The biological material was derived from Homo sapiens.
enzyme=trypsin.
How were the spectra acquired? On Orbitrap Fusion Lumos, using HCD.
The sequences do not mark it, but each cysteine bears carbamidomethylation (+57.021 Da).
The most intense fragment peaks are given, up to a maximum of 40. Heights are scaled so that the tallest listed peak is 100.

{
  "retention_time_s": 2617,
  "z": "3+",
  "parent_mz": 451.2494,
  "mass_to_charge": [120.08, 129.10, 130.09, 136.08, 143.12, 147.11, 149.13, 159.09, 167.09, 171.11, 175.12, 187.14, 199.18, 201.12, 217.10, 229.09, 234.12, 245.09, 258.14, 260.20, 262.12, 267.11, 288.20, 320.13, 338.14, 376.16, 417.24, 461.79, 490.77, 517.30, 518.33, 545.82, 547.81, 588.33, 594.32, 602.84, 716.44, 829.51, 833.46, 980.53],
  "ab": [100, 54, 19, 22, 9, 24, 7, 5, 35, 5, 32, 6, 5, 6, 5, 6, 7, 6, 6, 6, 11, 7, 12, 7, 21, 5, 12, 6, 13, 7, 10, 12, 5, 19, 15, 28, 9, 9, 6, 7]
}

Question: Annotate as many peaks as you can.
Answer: imm F at 120.08; y1-H2O at 129.10; y1-NH3 at 130.09; y1 at 147.11; int(NN) at 229.09; a2 at 234.12; b2-NH3 at 245.09; y2-H2O at 258.14; b2 at 262.12; b3 at 376.16; y4 at 517.30; y9++ at 545.82; y5 at 588.33; y10++ at 602.84; y6 at 716.44; y7 at 829.51

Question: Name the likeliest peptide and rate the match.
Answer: FNNFLKALQEK - near certain, 99%

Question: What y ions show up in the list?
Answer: y1, y4, y5, y6, y7, y9 and y10.

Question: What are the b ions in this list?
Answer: b2 and b3.

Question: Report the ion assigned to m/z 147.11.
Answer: The signal at m/z 147.11 is annotated y1: the last residue (K), charge 1+.

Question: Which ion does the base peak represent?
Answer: Identity of m/z 120.08: imm F - the immonium ion of phenylalanine.